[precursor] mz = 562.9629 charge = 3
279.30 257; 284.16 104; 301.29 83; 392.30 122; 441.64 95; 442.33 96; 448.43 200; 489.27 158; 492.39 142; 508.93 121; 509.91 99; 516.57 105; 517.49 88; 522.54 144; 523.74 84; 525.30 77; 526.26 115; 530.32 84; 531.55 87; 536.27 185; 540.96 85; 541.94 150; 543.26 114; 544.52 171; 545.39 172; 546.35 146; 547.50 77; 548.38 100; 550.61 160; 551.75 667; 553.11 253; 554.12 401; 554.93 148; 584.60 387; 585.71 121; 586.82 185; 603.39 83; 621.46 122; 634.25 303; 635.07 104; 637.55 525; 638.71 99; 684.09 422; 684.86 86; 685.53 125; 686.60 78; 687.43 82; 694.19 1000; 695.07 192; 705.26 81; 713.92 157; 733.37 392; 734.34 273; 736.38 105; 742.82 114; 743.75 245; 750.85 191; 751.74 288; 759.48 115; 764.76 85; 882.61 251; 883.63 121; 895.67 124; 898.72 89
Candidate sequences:
- WNLTRPQGLEAVM[+15.9949]R, probability 0.99
Molecular formula: C73H119N23O21S
Monoisotopic mass: 1685.8672 Da
Precursor error: -0.2 ppm
Bonds covered: 8 of 13
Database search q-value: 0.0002
Neutral mass: 1685.867 Da
Order taken from the database: P6-L9, V12-R14
Explained peaks: y12^2+ (694.19), y11^2+ (637.55), b11^2+ (634.25), y13^2+ (750.85), y10^2+ (586.82), y4 (492.39), y5 (621.46), y9^2+ (508.93)

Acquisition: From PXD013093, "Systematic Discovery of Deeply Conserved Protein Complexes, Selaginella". Sample organism: Selaginella moellendorffii. Sample details: run type: fraction series; material: green tissue; extract: native protein extract, size exclusion chromatography; fraction: SEC fraction 12. The digesting enzyme was trypsin. Mass spectrometer: Orbitrap Fusion Lumos. Fragments were measured at unit resolution, so match them within 0.5 m/z.